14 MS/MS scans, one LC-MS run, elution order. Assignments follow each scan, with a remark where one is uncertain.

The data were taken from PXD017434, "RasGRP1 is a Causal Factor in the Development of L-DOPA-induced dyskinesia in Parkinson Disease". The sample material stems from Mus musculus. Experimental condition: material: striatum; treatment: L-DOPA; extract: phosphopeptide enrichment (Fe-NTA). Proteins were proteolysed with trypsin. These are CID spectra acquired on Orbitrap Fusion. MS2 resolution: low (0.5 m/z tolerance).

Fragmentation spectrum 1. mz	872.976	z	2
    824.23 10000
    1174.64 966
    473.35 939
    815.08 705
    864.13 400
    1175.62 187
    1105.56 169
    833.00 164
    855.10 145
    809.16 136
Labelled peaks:
* 473.35 = y2
* 1105.56 = b7
* 1174.64 = b8-H3PO4
* 824.23 = precursor-H3PO4(2+)
* 864.13 = precursor-H2O(2+)
* 1175.62 = b8-H3PO4 iso1
Top hit: [TMT6plex]-SSSAGK[TMT6plex]ES[Phospho]PK[TMT6plex]
Conf.: 60%
Lower-ranked matches: anything else (40%)

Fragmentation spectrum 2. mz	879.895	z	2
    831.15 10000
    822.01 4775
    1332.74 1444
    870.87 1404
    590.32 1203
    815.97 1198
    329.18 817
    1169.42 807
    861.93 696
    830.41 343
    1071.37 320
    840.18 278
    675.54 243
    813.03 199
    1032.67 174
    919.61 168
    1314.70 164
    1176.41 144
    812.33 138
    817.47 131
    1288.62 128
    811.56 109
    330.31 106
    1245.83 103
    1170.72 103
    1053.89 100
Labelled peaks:
* 329.18 = y3
* 840.18 = y8
* 1169.42 = y11
* 590.32 = b4
* 1332.74 = b12-H3PO4
* 831.15 = precursor-H3PO4(2+)
* 870.87 = precursor-H2O(2+)
Top hit: [TMT6plex]-STGDSQNLGSSS[Phospho]PGR
Conf.: 70%
Lower-ranked matches: [TMT6plex]-STGDSQNLGSS[Phospho]SPGR (15%); anything else (15%)

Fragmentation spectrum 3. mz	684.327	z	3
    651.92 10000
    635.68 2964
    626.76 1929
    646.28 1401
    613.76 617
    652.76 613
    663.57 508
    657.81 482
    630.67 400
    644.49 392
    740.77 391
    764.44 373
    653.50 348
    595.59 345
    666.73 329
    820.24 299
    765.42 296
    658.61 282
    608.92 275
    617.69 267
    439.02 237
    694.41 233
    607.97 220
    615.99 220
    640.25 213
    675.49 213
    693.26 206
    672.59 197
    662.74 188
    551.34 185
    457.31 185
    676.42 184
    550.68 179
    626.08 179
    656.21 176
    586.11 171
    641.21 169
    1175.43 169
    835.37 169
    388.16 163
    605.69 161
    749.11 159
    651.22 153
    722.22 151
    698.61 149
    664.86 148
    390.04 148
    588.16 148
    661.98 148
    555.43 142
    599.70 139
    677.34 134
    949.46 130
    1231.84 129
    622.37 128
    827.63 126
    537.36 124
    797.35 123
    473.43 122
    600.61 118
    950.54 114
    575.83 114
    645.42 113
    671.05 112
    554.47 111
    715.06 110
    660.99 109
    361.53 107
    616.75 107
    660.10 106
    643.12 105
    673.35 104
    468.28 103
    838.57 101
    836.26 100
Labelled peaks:
* 693.26 = y6
* 764.44 = y7
* 820.24 = b5
* 608.92 = b9(2+)
* 644.49 = b10(2+)
* 675.49 = y6-H2O
* 595.59 = b10-H3PO4(2+)
* 630.67 = b11-H3PO4(2+)
* 666.73 = b12-H3PO4(2+)
* 635.68 = b10-H2O(2+) or b10-NH3(2+)
* 651.92 = precursor-H3PO4(3+)
Top hit: [TMT6plex]-TGS[Phospho]QHGPQNAAAATFQR
Conf.: 65%
Lower-ranked matches: [TMT6plex]-T[Phospho]GSQHGPQNAAAATFQR (35%)

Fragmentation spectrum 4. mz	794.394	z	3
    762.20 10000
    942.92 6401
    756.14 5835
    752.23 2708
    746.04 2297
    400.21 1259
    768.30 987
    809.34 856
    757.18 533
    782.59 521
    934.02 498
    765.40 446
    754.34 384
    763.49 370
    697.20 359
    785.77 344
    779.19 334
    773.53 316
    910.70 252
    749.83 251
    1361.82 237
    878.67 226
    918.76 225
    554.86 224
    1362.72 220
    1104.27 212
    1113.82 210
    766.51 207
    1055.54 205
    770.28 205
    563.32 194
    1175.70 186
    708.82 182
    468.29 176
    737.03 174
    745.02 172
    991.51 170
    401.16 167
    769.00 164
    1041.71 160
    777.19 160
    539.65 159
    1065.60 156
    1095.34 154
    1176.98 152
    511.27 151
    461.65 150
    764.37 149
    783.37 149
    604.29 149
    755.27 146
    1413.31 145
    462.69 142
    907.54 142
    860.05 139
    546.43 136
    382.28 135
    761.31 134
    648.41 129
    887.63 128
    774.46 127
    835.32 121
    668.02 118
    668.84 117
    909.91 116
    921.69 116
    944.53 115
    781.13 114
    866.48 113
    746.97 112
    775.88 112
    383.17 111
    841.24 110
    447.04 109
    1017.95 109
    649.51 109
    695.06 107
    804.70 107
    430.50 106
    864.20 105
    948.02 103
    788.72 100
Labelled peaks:
* 400.21 = y3
* 765.40 = y6
* 697.20 = y12(2+)
* 768.30 = y14(2+)
* 1361.82 = b13
* 809.34 = b15(2+)
* 1104.27 = b20(2+)
* 942.92 = b18-H3PO4(2+)
* 1055.54 = b20-H3PO4(2+)
* 762.20 = precursor-H3PO4(3+)
* 401.16 = y3 iso1
* 766.51 = y6 iso1
* 1362.72 = b13 iso1
Top hit: [TMT6plex]-TVVSSGSAAGEGEVRPST[Phospho]PQR
Conf.: 90%
Lower-ranked matches: [TMT6plex]-TVVSSGSAAGEGEVRPS[Phospho]TPQR (10%)
Modified residues: a TMT 6/10/11-plex tag on the N-terminus and phosphorylation on T18
Elemental formula: C92[13C]4H163N29[15N]O38P

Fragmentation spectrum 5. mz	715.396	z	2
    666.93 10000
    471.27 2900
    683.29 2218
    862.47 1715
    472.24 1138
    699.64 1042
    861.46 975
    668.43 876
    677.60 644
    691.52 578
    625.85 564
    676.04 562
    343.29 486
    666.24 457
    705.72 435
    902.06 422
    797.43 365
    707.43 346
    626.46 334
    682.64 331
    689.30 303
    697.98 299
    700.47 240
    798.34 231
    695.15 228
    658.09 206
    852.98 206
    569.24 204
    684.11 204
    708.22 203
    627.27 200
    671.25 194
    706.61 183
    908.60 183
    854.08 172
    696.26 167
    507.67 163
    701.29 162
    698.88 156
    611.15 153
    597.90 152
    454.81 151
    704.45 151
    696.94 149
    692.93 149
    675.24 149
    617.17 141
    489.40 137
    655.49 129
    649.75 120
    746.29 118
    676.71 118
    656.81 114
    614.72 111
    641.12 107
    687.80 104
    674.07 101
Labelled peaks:
* 861.46 = y6
* 569.24 = b3
* 666.24 = b4
* 471.27 = b3-H3PO4
* 472.24 = b3-H3PO4 iso1
Top hit: [TMT6plex]-TAS[Phospho]PPPPPK[TMT6plex]
Conf.: 80%
Lower-ranked matches: [TMT6plex]-T[Phospho]ASPPPPPK[TMT6plex] (5%); anything else (15%)

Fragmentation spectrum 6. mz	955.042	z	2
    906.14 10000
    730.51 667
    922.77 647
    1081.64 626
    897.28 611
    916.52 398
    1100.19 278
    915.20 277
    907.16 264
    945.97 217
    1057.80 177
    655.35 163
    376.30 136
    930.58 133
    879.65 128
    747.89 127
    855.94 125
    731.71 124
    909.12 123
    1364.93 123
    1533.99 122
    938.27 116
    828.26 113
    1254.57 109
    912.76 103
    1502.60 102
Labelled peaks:
* 376.30 = y1
* 730.51 = y5
* 897.28 = y6
* 1081.64 = b7-H3PO4
* 1364.93 = b10-H3PO4
* 906.14 = precursor-H3PO4(2+)
* 945.97 = precursor-H2O(2+)
* 731.71 = y5 iso1
Top hit: [TMT6plex]-SPAAVK[TMT6plex]S[Phospho]PGEAK[TMT6plex]
Conf.: 99%
Lower-ranked matches: none
Modified residues: a TMT 6/10/11-plex tag on the N-terminus, a TMT 6/10/11-plex tag on K6, phosphorylation on S7 and a TMT 6/10/11-plex tag on K12
Elemental formula: C73[13C]12H145N17[15N]3O26P
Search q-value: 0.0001

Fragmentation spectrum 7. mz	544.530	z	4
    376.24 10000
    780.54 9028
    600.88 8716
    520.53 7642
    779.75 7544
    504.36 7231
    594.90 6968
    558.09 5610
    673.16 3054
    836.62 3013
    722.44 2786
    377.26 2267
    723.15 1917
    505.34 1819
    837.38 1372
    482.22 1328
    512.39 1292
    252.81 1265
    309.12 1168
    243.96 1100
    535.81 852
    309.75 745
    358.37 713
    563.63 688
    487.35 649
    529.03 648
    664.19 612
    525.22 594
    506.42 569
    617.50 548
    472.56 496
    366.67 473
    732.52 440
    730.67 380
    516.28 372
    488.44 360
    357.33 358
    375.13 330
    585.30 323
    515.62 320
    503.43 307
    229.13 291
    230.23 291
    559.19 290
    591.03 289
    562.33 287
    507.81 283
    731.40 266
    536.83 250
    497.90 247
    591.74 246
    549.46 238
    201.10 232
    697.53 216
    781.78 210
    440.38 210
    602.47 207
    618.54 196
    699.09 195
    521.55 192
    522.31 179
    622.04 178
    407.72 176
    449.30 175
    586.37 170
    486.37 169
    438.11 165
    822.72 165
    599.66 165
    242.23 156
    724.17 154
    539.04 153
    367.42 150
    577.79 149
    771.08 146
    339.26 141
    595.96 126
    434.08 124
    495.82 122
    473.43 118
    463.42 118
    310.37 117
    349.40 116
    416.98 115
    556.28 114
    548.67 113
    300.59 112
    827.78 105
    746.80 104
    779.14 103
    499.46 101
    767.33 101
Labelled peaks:
* 376.24 = y1
* 504.36 = y2
* 252.81 = y2(2+)
* 617.50 = y3
* 309.12 = y3(2+)
* 732.52 = y4
* 673.16 = b8(2+)
* 722.44 = b9(2+)
* 779.75 = b10(2+)
* 520.53 = b10(3+)
* 836.62 = b11(2+)
* 558.09 = b11(3+)
* 600.88 = b12(3+)
* 487.35 = y2-NH3
* 482.22 = b9(3+) or b5-H2O(2+)
* 377.26 = y1 iso1
* 505.34 = y2 iso1
* 618.54 = y3 iso1
Top hit: [TMT6plex]-RQHSY[Phospho]DTFVDLQK[TMT6plex]
Conf.: 85%
Lower-ranked matches: [TMT6plex]-RQHS[Phospho]YDTFVDLQK[TMT6plex] (5%); [TMT6plex]-RQHSYDT[Phospho]FVDLQK[TMT6plex] (5%)
Modified residues: a TMT 6/10/11-plex tag on the N-terminus, phosphorylation on Y5 and a TMT 6/10/11-plex tag on K13
Elemental formula: C88[13C]8H150N23[15N]2O30P

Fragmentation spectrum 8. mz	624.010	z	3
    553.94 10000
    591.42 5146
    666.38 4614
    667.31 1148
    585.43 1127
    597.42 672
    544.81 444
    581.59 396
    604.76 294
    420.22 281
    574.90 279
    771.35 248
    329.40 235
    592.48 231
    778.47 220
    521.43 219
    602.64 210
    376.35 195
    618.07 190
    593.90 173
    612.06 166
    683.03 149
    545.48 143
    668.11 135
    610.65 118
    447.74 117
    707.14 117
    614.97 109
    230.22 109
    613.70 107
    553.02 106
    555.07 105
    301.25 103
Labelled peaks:
* 666.38 = y6
* 771.35 = y14(2+)
* 329.40 = b1
* 420.22 = b6(2+)
* 585.43 = y10-H2O(2+)
* 553.94 = b9-H3PO4(2+)
* 591.42 = precursor-H3PO4(3+)
* 667.31 = y6 iso1
Top hit: [TMT6plex]-VPGSLRPST[Phospho]PPPLSR
Conf.: 75%
Lower-ranked matches: [TMT6plex]-VPGSLRPS[Phospho]TPPPLSR (10%)

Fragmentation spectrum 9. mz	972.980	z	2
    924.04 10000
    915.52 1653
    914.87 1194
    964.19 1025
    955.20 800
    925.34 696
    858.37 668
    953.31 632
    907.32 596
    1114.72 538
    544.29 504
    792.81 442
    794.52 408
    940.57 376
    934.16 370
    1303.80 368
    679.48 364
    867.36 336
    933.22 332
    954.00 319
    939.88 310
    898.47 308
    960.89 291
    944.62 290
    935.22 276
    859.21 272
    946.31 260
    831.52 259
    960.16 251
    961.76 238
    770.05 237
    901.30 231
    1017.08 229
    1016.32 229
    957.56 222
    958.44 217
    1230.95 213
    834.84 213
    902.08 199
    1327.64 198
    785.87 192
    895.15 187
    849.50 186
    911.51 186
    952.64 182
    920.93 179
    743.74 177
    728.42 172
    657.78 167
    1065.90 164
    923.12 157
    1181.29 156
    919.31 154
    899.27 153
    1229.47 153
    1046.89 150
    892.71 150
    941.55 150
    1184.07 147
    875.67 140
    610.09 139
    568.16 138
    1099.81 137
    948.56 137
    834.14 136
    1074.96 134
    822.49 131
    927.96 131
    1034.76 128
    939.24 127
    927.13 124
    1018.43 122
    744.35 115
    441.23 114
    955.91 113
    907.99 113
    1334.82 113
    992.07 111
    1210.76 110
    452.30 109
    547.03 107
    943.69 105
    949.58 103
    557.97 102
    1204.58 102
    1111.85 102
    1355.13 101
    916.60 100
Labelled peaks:
* 831.52 = y7
* 946.31 = y8
* 1303.80 = y9
* 1114.72 = b5
* 544.29 = b3-H3PO4
* 679.48 = b8-H3PO4(2+)
* 794.52 = b10-H3PO4(2+)
* 924.04 = precursor-H3PO4(2+)
* 964.19 = precursor-H2O(2+)
Top hit: [TMT6plex]-MNS[Phospho]K[TMT6plex]DNVQETQI
Conf.: 99%
Lower-ranked matches: none
Modified residues: a TMT 6/10/11-plex tag on the N-terminus, phosphorylation on S3 and a TMT 6/10/11-plex tag on K4
Elemental formula: C72[13C]8H136N19[15N]2O30PS
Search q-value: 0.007

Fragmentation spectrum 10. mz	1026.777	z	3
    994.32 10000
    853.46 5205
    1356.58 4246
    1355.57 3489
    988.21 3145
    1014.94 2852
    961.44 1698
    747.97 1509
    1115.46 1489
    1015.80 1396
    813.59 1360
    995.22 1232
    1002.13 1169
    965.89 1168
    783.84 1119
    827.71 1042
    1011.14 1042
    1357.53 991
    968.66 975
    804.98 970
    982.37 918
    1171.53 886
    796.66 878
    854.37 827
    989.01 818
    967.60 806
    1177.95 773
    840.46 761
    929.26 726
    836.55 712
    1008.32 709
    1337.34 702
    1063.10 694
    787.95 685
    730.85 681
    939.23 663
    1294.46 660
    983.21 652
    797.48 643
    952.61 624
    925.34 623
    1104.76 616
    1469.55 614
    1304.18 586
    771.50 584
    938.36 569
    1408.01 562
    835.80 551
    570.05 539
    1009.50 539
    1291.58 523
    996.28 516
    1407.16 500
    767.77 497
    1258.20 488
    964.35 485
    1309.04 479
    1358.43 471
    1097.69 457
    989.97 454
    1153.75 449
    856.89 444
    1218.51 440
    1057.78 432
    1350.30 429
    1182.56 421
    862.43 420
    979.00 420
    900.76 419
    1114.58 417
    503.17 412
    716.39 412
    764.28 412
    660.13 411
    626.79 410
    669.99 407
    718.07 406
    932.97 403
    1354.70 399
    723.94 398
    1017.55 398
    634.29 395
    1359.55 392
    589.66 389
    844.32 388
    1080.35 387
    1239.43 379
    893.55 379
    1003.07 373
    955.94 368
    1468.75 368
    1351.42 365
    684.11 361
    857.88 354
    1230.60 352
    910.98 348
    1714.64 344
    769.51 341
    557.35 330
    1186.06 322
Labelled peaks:
* 1114.58 = y10
* 1171.53 = y11
* 1355.57 = y13
* 1468.75 = y14
* 910.98 = b14(2+)
* 1407.16 = b24(2+)
* 967.60 = b25(3+)
* 804.98 = y16-H2O(2+)
* 634.29 = b9-H3PO4(2+)
* 1354.70 = b10-H3PO4
* 813.59 = b13-H3PO4(2+)
* 853.46 = b13-H2O(2+)
* 982.37 = b6 or b17-H3PO4(2+)
* 994.32 = precursor-H3PO4(3+)
Top hit: [TMT6plex]-SRT[Phospho]LSQSS[Phospho]ESGTLPSGPPGHTMEVSC[Carbamidomethyl]
Conf.: 10%
Lower-ranked matches: [TMT6plex]-SRTLSQSSES[Phospho]GT[Phospho]LPSGPPGHTMEVSC[Carbamidomethyl] (10%); [TMT6plex]-S[Phospho]RTLSQSS[Phospho]ESGTLPSGPPGHTMEVSC[Carbamidomethyl] (10%); [TMT6plex]-SRT[Phospho]LSQSSESGT[Phospho]LPSGPPGHTMEVSC[Carbamidomethyl] (5%); anything else (65%)

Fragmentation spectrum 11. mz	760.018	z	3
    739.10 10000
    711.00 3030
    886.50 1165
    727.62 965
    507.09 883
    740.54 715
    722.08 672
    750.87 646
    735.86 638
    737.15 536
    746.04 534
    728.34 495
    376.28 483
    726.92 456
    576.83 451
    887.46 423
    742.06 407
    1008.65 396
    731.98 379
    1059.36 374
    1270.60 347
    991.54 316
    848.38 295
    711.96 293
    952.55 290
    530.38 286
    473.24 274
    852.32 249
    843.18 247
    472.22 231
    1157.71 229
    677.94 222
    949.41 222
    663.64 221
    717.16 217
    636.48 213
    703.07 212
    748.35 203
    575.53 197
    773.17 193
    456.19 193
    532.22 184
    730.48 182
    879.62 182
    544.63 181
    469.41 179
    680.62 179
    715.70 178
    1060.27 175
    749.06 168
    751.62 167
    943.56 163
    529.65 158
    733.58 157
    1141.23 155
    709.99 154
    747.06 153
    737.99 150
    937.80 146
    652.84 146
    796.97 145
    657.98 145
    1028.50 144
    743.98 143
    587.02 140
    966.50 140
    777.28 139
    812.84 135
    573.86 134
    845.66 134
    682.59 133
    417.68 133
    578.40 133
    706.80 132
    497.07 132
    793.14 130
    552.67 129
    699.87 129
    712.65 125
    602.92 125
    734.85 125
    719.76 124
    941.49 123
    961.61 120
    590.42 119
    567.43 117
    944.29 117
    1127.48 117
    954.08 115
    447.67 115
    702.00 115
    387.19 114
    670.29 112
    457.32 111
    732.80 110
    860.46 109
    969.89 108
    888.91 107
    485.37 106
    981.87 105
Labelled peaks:
* 376.28 = y1
* 507.09 = y2
* 636.48 = y3
* 1008.65 = y6
* 1270.60 = b9
* 886.50 = b13(2+)
* 991.54 = y6-NH3
* 727.62 = precursor-H3PO4(3+)
Top hit: [TMT6plex]-DVEM[Oxidation]GNS[Phospho]VIEENEMK[TMT6plex]
Conf.: 90%
Lower-ranked matches: none
Modified residues: a TMT 6/10/11-plex tag on the N-terminus, oxidation on M4, phosphorylation on S7 and a TMT 6/10/11-plex tag on K15
Elemental formula: C85[13C]8H155N20[15N]2O37PS2
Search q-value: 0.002

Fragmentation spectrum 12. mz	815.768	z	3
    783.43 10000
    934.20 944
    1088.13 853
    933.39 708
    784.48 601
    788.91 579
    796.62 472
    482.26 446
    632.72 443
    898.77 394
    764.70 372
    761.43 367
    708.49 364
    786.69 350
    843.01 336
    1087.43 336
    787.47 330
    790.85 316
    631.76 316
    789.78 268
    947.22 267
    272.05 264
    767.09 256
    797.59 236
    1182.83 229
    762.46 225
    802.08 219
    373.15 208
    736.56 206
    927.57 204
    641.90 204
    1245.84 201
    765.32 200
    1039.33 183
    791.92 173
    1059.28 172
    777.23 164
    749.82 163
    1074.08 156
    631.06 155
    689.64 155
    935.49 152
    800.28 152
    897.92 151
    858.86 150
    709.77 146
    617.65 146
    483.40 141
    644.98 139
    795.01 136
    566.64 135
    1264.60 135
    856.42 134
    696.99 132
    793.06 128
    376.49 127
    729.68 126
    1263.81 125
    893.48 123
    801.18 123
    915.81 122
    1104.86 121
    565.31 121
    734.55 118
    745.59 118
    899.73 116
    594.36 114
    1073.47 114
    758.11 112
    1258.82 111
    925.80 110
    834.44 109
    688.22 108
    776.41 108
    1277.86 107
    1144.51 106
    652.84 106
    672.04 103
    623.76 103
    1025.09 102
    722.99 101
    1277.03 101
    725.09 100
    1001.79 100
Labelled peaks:
* 272.05 = y2
* 482.26 = y4
* 843.01 = y14(2+)
* 761.43 = b5
* 1182.83 = b9
* 933.39 = b15-H3PO4(2+)
* 783.43 = precursor-H3PO4(3+)
* 483.40 = y4 iso1
* 762.46 = b5 iso1
Top hit: [TMT6plex]-VTYPAPPQVPPTRYS[Phospho]PIPR
Conf.: 85%
Lower-ranked matches: anything else (15%)
Modified residues: a TMT 6/10/11-plex tag on the N-terminus and phosphorylation on S15
Elemental formula: C108[13C]4H175N27[15N]O31P
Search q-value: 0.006

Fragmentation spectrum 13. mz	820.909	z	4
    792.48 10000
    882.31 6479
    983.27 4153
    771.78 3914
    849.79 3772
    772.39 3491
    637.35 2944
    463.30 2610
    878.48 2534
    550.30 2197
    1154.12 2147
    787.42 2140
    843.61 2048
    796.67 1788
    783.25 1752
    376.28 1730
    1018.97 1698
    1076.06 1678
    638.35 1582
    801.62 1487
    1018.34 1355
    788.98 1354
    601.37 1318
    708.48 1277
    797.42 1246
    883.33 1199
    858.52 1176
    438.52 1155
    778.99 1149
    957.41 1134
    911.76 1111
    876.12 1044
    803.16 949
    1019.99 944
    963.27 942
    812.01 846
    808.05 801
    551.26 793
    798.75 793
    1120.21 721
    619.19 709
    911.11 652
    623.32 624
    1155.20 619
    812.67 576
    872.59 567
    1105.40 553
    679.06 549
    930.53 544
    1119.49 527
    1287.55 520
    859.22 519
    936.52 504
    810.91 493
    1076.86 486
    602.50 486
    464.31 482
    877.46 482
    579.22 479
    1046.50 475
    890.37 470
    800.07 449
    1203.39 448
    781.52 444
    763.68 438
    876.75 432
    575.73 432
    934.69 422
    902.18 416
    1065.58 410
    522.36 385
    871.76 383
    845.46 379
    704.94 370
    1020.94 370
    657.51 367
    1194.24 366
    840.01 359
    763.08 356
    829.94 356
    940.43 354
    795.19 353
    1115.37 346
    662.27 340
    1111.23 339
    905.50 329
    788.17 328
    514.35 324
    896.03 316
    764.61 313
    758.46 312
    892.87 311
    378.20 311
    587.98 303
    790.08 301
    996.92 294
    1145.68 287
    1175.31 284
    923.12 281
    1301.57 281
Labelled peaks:
* 376.28 = y1
* 463.30 = y2
* 550.30 = y3
* 637.35 = y4
* 708.48 = y5
* 792.48 = y14(2+)
* 849.79 = b14(2+)
* 983.27 = b17(2+)
* 1018.97 = b18(2+)
* 1076.06 = b19(2+)
* 858.52 = y7-H2O
* 1154.12 = b21-H3PO4(2+)
* 796.67 = precursor-H3PO4(4+)
* 464.31 = y2 iso1
* 551.26 = y3 iso1
* 638.35 = y4 iso1
Top hit: [TMT6plex]-LTEAPSC[Carbamidomethyl]SVSISHVGPIADSS[Phospho]PAASSSK[TMT6plex]
Conf.: 90%
Lower-ranked matches: [TMT6plex]-LTEAPSC[Carbamidomethyl]SVSISHVGPIADS[Phospho]SPAASSSK[TMT6plex] (10%)
Modified residues: a TMT 6/10/11-plex tag on the N-terminus, carbamidomethylation on C7, phosphorylation on S21 and a TMT 6/10/11-plex tag on K28
Elemental formula: C130[13C]8H229N34[15N]2O51PS
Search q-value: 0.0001

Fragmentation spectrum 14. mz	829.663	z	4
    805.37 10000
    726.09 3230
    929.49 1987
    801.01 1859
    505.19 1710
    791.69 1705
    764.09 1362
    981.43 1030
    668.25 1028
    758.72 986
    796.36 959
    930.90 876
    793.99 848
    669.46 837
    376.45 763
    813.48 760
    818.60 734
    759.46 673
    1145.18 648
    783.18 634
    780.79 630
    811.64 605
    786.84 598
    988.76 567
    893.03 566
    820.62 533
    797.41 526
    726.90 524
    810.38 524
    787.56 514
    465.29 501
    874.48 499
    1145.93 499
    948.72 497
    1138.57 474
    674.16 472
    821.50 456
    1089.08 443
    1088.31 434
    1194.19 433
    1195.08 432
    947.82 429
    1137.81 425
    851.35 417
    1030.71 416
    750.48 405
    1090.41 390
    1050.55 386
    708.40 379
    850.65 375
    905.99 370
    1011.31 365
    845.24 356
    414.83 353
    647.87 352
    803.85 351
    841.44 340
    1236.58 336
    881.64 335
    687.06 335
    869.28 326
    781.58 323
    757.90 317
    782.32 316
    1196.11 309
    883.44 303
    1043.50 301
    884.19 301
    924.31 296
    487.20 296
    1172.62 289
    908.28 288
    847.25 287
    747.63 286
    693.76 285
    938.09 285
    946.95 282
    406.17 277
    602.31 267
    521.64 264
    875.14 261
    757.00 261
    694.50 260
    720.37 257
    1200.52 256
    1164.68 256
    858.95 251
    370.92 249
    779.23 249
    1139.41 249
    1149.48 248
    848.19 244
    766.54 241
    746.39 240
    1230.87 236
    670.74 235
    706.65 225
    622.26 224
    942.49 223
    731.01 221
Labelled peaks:
* 505.19 = y2
* 668.25 = y3
* 929.49 = y5
* 981.43 = b7
* 758.72 = b18(3+)
* 796.36 = b19(3+)
* 1145.18 = b19-H3PO4(2+)
* 764.09 = b19-H3PO4(3+)
* 726.09 = b18-H3PO4(3+) or b17(3+)
* 805.37 = precursor-H3PO4(4+)
Top hit: [TMT6plex]-LPVS[Phospho]SSTSNLHVDREQDVITC[Carbamidomethyl]YEK[TMT6plex]
Conf.: 35%
Lower-ranked matches: [TMT6plex]-LPVSS[Phospho]STSNLHVDREQDVITC[Carbamidomethyl]YEK[TMT6plex] (25%); [TMT6plex]-LPVSSSTS[Phospho]NLHVDREQDVITC[Carbamidomethyl]YEK[TMT6plex] (15%); [TMT6plex]-LPVSSS[Phospho]TSNLHVDREQDVITC[Carbamidomethyl]YEK[TMT6plex] (15%)